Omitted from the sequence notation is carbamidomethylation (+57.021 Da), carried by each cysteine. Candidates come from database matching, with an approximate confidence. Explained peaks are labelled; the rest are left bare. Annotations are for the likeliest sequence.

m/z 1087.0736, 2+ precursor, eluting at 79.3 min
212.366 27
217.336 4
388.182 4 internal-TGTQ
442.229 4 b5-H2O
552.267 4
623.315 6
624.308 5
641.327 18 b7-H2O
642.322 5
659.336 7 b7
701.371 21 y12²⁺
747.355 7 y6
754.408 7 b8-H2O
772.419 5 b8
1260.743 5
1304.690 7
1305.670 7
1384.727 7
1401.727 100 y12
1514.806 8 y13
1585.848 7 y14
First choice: SLTGTQALPPLFSLGYHQSR (strong, 90%)
PTMs: none
Molecular formula: C98H153N27O29
Cleavages seen: 4 of 19
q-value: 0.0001
From protein: Neutral alpha-glucosidase AB (GANAB, Q14697)
Organism: Homo sapiens
Measured neutral mass: 2172.133 Da
Order not shown by the fragments: S1-Q6, P9-L14, G15-R20

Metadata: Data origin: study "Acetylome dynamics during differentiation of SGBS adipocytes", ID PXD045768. The material is from Homo sapiens. Urea lysis, reduction/alkylation, tryptic digestion, acetyl-lysine peptide immunoaffinity enrichment (PTMScan); label-free nanoLC C18 170 min gradient, Q Exactive HF positive-mode DDA top 10. Experimental condition: strain: SGBS; material: differentiating adipocytes (cells); treatment: adipogenic differentiation; extract: acetyl-lysine immunoaffinity enriched peptides. Enzyme: trypsin. Spectra from Q Exactive HF.